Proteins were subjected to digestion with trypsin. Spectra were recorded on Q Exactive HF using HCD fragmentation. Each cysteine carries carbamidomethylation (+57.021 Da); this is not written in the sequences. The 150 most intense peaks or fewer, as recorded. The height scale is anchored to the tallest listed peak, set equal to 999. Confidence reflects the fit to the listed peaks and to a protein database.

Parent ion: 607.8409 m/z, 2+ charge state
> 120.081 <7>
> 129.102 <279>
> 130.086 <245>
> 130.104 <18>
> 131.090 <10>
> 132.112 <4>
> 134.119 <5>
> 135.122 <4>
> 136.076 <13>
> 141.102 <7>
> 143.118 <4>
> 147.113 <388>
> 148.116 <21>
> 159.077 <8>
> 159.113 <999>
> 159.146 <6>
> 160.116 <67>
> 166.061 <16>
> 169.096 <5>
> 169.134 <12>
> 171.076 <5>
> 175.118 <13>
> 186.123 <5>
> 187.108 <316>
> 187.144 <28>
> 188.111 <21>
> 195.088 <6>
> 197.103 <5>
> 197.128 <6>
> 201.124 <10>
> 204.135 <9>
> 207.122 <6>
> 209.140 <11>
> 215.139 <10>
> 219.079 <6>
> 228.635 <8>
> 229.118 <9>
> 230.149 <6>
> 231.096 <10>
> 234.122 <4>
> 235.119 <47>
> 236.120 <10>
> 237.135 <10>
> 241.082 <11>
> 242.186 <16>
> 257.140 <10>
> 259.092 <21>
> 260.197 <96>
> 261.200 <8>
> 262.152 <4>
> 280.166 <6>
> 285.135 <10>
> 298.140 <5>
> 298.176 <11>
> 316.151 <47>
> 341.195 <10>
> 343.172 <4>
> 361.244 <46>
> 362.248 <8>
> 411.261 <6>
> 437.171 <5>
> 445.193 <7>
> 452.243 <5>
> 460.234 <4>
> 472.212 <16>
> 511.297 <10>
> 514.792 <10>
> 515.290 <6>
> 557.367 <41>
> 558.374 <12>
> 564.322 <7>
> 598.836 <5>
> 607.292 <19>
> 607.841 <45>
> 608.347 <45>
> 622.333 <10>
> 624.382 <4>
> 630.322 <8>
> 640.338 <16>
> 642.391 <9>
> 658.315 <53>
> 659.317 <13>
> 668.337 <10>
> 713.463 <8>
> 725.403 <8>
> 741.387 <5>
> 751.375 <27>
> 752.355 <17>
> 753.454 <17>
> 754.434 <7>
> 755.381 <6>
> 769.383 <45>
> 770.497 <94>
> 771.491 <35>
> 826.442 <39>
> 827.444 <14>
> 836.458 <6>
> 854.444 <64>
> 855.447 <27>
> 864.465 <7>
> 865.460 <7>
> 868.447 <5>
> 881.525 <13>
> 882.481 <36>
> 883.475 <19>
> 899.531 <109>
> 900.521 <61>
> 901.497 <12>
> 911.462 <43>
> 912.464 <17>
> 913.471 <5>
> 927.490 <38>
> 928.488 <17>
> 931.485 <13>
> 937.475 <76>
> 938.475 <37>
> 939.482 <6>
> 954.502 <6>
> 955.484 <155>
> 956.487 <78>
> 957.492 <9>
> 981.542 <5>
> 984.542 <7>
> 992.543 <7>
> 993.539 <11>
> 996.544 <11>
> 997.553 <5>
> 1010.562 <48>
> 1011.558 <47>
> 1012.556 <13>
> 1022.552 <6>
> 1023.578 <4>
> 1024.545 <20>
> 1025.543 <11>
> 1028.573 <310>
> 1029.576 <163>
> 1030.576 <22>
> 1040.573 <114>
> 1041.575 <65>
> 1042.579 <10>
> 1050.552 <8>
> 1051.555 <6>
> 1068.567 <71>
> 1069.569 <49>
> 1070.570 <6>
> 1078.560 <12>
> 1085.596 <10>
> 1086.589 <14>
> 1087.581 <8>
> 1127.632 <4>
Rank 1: SVEEGRPVTIK
How sure: 99%
Molecular formula: C52H91N15O18
Theoretical neutral mass: 1213.6667 Da
Share of listed intensity explained: 82%
Backbone bonds with an ion: 9 of 10
Observed mass: 1213.667 Da
Residues whose order the peaks leave open: P7-V8
Ion assignments: 159.113 -> a2; 147.113 -> y1; 187.108 -> b2; 1028.573 -> y9; 129.102 -> y1-H2O; 130.086 -> y1-NH3; 1029.576 -> y9 13C; 955.484 -> b9; 1040.573 -> a10; 899.531 -> y8; 260.197 -> y2; 956.487 -> b9 13C; 937.475 -> b9-H2O; 1068.567 -> b10; 160.116 -> a2 13C; 1041.575 -> a10 13C; 854.444 -> b8; 658.315 -> b6; 1069.569 -> b10 13C; 1010.562 -> y9-H2O; 316.151 -> b3; 1011.558 -> y9-H2O 13C; 361.244 -> y3; 607.841 -> parent++; 608.347 -> parent++ 13C; 557.367 -> y5; 826.442 -> a8; 927.490 -> a9; 938.475 -> b9-H2O 13C; 187.144 -> internal-TI-CO; 855.447 -> b8 13C; 1030.576 -> y9 13C2; 188.111 -> b2 13C; 259.092 -> internal-EE; 148.116 -> y1 13C; 130.104 -> y1-H2O 13C; 928.488 -> a9 13C; 472.212 -> internal-EEGR; 242.186 -> y2-H2O; 827.444 -> a8 13C; 1012.556 -> y9-H2O 13C2; 881.525 -> y8-H2O; 659.317 -> b6 13C; 169.134 -> internal-PV-CO; 558.374 -> y5 13C; 241.082 -> internal-EE-H2O; 298.176 -> internal-PVT; 215.139 -> internal-TI; 131.090 -> y1-NH3 13C; 231.096 -> internal-EE-CO; 1042.579 -> a10 13C2; 201.124 -> internal-VT; 514.792 -> y9++; 957.492 -> b9 13C2; 229.118 -> internal-VE; 713.463 -> y6; 261.200 -> y2 13C; 362.248 -> y3 13C; 630.322 -> a6; 1050.552 -> b10-H2O; 445.193 -> b4; 564.322 -> y10++; 939.482 -> b9-H2O 13C2; 197.128 -> internal-PV; 1070.570 -> b10 13C2; 1051.555 -> b10-H2O 13C; 280.166 -> internal-PVT-H2O; 411.261 -> internal-PVTI; 515.290 -> y9++ 13C; 298.140 -> b3-H2O; 598.836 -> parent-H2O++; 169.096 -> b2-H2O; 1127.632 -> y10; 343.172 -> internal-EGR